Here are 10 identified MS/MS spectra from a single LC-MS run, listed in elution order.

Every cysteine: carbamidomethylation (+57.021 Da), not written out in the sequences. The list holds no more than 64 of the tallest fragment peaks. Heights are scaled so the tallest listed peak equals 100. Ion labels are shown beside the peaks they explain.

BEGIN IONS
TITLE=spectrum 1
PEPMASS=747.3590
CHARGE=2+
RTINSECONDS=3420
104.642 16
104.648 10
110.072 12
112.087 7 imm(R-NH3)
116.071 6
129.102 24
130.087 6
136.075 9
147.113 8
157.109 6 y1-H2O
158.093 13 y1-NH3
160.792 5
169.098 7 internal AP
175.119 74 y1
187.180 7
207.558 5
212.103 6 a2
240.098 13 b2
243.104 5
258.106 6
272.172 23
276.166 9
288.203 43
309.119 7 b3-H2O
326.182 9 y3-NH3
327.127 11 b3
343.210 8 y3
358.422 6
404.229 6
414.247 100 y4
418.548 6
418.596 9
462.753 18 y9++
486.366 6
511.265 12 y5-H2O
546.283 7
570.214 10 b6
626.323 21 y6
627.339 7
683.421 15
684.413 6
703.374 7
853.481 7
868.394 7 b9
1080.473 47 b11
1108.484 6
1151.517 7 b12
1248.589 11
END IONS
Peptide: (-17.03)-QQSAGDAARPDAPAR
Certainty: very high
Monoisotopic mass: 1492.7019 Da
Mass error: +1.1 ppm
Bond coverage: 7 of 14
Protein's organism: Bordetella bronchiseptica
Observed mass: 1492.703 Da

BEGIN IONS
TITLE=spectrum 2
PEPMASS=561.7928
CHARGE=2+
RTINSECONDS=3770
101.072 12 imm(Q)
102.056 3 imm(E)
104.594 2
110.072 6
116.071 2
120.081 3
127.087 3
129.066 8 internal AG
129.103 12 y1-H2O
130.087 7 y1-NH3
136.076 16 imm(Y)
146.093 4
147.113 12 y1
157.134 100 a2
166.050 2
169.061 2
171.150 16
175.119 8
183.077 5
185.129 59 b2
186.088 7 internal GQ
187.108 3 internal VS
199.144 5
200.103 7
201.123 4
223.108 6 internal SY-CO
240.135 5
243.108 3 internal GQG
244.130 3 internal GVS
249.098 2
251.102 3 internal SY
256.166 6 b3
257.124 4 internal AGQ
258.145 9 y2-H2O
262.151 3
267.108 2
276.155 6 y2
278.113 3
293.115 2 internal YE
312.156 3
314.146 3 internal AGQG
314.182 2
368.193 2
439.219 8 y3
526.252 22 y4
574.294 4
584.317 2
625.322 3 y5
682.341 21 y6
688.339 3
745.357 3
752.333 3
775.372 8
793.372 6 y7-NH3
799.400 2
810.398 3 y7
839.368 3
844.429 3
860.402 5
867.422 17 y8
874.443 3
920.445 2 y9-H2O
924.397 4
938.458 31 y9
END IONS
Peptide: ALAGQGVSYEK
Certainty: very high
Monoisotopic mass: 1121.5717 Da
Mass error: -0.6 ppm
Bond coverage: 9 of 10
Protein's organism: Bordetella bronchiseptica
Observed mass: 1121.571 Da

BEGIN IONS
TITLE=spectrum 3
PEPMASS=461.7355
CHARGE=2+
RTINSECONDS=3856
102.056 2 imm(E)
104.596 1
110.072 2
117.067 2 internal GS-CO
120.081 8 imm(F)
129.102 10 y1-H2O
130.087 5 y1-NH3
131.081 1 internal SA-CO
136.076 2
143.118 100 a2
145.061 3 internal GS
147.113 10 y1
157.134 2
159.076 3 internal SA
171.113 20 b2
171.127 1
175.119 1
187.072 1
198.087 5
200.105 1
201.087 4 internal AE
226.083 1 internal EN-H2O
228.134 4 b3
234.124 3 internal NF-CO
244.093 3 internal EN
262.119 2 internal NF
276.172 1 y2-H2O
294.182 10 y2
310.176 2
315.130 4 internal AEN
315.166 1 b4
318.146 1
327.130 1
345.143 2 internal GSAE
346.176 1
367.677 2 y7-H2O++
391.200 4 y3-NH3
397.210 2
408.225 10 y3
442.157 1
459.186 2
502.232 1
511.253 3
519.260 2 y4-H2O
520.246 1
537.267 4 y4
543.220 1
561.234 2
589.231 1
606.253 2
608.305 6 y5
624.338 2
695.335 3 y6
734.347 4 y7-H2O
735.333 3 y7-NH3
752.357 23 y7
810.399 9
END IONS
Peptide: GLGSAENFK
Certainty: very high
Monoisotopic mass: 921.4556 Da
Mass error: +0.9 ppm
Bond coverage: 7 of 8
Protein's organism: Bordetella bronchiseptica
Observed mass: 921.456 Da

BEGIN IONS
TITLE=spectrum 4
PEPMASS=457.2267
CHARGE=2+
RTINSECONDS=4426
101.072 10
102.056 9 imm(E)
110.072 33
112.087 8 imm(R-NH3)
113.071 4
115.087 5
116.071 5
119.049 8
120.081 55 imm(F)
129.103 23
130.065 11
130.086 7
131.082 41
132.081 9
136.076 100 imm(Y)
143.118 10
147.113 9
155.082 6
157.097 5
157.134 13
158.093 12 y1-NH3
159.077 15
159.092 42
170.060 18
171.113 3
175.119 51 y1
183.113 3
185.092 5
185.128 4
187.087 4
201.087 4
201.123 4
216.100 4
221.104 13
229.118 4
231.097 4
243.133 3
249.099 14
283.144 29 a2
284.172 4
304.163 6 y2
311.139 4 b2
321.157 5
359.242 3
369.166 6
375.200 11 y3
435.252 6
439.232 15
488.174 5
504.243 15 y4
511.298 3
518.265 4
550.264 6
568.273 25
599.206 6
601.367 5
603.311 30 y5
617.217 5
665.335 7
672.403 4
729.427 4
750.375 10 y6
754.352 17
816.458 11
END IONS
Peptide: YFVEAER
Certainty: very high
Monoisotopic mass: 912.4341 Da
Mass error: +5.2 ppm
Bond coverage: 6 of 6
Protein's organism: Bordetella bronchiseptica
Observed mass: 912.439 Da

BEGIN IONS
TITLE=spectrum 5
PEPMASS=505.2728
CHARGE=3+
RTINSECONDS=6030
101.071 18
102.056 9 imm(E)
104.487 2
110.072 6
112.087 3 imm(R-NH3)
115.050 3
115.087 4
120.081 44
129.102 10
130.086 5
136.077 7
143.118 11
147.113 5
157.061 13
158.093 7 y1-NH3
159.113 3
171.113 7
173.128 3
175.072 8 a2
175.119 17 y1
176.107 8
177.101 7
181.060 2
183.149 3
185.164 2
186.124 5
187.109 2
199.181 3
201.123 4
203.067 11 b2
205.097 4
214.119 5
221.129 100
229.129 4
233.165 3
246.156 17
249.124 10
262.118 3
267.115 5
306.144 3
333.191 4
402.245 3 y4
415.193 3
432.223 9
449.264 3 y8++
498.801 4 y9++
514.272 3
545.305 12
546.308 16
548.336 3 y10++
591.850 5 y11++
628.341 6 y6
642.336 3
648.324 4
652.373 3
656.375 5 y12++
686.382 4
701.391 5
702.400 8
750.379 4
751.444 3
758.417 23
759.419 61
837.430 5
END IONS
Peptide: SDESVVLRPEVAGR
Certainty: high
Monoisotopic mass: 1512.7896 Da
Mass error: +4.6 ppm
Bond coverage: 8 of 13
Protein's organism: Bordetella bronchiseptica
Observed mass: 1512.797 Da
Probably mixed in: TFGGVIGEAR, 2+, precursor 503.77. Ions: 246.156 [y2] | 249.124 [b2] | 306.144 [b3] | 432.223 [y4] | 545.305 [y5] | 701.391 [y7] | 758.417 [y8]

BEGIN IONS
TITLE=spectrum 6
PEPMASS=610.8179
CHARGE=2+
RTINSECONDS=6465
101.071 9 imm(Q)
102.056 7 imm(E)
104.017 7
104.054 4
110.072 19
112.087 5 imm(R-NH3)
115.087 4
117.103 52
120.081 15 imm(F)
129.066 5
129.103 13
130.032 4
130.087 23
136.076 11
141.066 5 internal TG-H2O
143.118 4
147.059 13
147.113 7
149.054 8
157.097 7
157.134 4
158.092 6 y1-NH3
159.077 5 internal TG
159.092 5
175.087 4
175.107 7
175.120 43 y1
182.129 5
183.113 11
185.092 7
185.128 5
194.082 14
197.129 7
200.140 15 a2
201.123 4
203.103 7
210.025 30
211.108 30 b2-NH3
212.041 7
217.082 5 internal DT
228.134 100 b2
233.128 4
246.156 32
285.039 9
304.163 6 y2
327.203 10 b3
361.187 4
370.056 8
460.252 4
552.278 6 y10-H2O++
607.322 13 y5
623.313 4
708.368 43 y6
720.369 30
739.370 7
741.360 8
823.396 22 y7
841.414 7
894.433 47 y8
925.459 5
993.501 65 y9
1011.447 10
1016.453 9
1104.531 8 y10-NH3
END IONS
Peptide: VQVADTGFVER
Certainty: very high
Monoisotopic mass: 1219.6197 Da
Mass error: +1.3 ppm
Bond coverage: 7 of 10
Protein's organism: Bordetella bronchiseptica
Observed mass: 1219.621 Da

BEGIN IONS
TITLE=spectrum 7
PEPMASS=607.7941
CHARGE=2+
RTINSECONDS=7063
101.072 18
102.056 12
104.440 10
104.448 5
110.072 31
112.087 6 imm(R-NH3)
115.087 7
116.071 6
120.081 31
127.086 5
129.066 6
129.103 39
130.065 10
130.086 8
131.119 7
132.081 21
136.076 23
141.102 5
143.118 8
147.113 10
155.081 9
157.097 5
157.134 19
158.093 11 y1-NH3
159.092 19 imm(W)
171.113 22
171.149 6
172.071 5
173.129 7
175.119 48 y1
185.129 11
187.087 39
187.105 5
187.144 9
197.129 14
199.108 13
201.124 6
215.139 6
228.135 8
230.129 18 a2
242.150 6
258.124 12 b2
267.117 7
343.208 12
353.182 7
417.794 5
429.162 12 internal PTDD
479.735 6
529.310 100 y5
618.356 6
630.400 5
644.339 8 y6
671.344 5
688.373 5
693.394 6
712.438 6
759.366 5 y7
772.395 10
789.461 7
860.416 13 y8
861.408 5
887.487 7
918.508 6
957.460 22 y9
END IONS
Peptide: AWPTDDPGLSR
Certainty: very high
Monoisotopic mass: 1213.5728 Da
Mass error: +0.7 ppm
Bond coverage: 6 of 10
Protein's organism: Bordetella bronchiseptica
Observed mass: 1213.574 Da

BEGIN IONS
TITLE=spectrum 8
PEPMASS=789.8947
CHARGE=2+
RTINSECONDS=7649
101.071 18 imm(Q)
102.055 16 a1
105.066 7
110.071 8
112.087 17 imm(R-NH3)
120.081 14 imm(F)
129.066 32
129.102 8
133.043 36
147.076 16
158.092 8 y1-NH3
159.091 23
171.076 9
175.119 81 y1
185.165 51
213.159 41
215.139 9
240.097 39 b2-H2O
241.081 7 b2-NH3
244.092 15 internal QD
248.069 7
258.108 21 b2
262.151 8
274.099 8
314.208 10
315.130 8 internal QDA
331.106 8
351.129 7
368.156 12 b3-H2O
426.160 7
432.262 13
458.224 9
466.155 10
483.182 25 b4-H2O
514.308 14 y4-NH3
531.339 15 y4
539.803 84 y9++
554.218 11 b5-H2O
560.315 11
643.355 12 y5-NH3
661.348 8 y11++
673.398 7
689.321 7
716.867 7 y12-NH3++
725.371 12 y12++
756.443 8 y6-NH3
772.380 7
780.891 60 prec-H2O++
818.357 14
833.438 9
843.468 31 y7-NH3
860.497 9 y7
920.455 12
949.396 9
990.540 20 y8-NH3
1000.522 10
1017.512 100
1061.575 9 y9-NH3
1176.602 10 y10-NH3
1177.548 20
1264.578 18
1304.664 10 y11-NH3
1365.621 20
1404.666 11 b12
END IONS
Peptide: EQQDAFSLESLRR
Certainty: very high
Monoisotopic mass: 1577.7798 Da
Mass error: -3.1 ppm
Bond coverage: 6 of 12
Protein's organism: Bordetella bronchiseptica
Observed mass: 1577.775 Da

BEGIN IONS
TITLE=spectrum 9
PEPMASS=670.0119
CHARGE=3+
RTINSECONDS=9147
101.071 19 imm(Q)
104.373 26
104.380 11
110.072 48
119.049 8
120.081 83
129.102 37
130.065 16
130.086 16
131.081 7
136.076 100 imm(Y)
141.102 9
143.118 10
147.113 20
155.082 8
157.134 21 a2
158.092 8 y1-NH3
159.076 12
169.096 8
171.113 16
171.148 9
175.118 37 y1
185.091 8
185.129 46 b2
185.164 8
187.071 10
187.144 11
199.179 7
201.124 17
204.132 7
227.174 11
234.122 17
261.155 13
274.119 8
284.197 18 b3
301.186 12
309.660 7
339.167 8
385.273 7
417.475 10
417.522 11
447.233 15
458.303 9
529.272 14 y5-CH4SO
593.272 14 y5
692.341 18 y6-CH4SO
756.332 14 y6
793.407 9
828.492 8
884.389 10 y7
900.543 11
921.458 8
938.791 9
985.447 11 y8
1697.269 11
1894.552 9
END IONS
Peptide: IAVVGPTTGQVTQYGDM(+15.99)VR
Certainty: high
Monoisotopic mass: 2007.0095 Da
Mass error: +2.2 ppm
Bond coverage: 7 of 18
Protein's organism: Bordetella bronchiseptica
Observed mass: 2007.014 Da

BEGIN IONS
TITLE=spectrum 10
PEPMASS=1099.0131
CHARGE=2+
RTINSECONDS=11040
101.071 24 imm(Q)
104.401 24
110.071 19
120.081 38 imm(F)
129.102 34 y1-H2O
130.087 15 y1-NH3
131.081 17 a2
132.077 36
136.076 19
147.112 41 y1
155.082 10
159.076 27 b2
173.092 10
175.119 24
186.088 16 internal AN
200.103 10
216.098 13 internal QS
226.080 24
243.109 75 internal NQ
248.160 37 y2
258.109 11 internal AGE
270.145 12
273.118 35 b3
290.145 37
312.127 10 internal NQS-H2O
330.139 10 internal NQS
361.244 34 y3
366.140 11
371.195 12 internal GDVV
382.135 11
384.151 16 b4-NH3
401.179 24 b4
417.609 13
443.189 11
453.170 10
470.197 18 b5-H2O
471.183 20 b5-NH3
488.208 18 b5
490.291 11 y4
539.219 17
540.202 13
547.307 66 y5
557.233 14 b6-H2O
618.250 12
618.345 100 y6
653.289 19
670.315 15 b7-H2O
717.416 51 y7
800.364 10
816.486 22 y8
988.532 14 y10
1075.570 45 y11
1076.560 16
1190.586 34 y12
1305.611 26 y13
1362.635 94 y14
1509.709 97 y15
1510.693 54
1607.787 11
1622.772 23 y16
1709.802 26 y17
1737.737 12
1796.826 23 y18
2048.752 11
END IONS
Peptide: SANQSSLFGDDSGDVVAGELTK
Certainty: very high
Monoisotopic mass: 2196.0182 Da
Mass error: -3.0 ppm
Bond coverage: 19 of 21
Protein's organism: Bordetella bronchiseptica
Observed mass: 2196.012 Da

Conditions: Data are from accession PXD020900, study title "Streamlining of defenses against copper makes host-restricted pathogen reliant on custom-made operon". Sample species: Bordetella bronchiseptica. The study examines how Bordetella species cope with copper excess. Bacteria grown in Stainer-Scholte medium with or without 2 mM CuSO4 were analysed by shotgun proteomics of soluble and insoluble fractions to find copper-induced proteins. Sample conditions: material: cells; medium: Stainer-Scholte medium. Protein cleavage by trypsin. Instrument = Q Exactive.